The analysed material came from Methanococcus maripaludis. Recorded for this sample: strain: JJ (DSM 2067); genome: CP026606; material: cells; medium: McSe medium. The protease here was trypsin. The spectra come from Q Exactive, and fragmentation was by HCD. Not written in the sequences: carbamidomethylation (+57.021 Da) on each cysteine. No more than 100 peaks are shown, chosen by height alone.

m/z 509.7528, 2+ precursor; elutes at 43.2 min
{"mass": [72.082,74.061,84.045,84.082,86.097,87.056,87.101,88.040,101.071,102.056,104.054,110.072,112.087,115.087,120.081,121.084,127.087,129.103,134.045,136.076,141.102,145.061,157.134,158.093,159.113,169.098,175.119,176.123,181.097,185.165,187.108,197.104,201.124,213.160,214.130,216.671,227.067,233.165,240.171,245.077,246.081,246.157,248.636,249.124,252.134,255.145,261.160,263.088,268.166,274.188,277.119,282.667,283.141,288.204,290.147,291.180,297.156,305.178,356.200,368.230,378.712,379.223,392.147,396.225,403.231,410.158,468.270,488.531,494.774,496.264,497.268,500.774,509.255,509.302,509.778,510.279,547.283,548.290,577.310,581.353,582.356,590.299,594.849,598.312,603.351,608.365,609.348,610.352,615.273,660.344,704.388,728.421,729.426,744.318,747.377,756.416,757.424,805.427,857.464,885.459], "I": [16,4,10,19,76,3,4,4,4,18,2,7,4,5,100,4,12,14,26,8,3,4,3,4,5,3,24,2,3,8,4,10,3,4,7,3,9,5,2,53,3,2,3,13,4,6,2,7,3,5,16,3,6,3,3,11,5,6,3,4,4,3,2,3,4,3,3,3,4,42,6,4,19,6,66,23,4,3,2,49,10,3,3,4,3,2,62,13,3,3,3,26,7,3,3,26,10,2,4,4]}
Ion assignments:
m/z 134.045: y1
m/z 263.088: y2
m/z 410.158: y3
m/z 214.130: b2
m/z 496.264: b5
m/z 248.636: b5^2
m/z 609.348: b6
m/z 305.178: b6^2
m/z 756.416: b7
m/z 378.712: b7^2
m/z 885.459: b8
m/z 245.077: y2-H2O
m/z 392.147: y3-H2O
m/z 197.104: b2-NH3
m/z 468.270: a5
m/z 581.353: a6
m/z 728.421: a7
m/z 857.464: a8
m/z 141.102: internal PA-CO
m/z 169.098: internal PA
m/z 233.165: internal IF-CO
m/z 249.124: internal FE-CO
m/z 261.160: internal IF
m/z 277.119: internal FE
m/z 283.141: internal PAN
m/z 396.225: internal PANI
m/z 84.045: imm(E-H2O)
m/z 86.097: imm(L/I)
m/z 87.056: imm(N)
m/z 88.040: imm(D)
m/z 102.056: imm(E)
m/z 112.087: imm(R-NH3)
m/z 120.081: imm(F)
m/z 87.101: imm(L/I) 13C
m/z 121.084: imm(F) 13C
m/z 246.081: y2-H2O 13C
m/z 497.268: b5 13C
m/z 582.356: a6 13C
m/z 610.352: b6 13C
m/z 729.426: a7 13C
m/z 757.424: b7 13C
Proposed peptide: GRPANIFED - 95%
PTMs: none; Formula: C44H67N13O15; Calculated mass: 1017.4880 Da; Error: +3.0 ppm; From protein: H(2)/formate:CoB-CoM heterodisulfide,ferredoxin reductase subunit A (hdrA, Q6LWL2); Position in protein: 455-463; Species: Methanococcus maripaludis